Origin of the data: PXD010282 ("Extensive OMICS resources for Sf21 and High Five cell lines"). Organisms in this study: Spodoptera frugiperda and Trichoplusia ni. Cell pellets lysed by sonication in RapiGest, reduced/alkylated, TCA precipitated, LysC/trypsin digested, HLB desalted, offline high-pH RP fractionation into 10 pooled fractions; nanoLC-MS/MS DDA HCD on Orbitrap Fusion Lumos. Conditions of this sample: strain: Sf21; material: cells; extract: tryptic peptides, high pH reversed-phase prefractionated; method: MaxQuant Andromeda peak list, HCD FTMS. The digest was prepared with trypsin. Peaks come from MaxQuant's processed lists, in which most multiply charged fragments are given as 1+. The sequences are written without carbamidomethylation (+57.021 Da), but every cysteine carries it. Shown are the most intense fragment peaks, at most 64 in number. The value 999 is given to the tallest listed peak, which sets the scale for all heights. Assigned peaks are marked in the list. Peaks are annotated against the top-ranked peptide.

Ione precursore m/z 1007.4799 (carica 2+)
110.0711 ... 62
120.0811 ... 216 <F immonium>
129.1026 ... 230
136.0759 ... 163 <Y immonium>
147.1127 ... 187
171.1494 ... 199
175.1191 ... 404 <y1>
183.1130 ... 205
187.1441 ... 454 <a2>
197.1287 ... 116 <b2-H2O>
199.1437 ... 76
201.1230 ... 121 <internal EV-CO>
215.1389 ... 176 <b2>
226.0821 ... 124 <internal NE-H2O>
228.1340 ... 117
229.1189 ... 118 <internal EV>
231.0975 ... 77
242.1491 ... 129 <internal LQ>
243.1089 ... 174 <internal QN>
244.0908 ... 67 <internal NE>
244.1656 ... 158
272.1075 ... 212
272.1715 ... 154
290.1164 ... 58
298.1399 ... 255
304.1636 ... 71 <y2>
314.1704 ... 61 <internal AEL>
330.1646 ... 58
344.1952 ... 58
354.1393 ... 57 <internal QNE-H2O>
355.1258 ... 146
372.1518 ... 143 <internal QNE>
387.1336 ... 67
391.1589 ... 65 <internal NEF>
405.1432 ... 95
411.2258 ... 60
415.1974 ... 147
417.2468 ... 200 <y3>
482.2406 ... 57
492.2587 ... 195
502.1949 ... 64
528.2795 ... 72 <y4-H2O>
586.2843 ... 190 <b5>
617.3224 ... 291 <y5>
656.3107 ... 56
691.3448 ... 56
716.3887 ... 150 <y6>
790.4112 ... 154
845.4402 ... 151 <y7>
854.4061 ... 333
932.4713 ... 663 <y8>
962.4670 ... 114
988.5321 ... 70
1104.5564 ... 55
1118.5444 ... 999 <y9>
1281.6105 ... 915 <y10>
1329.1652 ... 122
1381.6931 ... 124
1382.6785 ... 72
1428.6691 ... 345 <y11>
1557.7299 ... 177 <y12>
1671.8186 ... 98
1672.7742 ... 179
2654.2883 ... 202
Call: TLQNEFYWSEVAELER (0.99)
Theoretical neutral mass: 2012.9480 Da
Mass error: -1.4 ppm
Intensity explained: 60%
Neutral mass: 2012.945 Da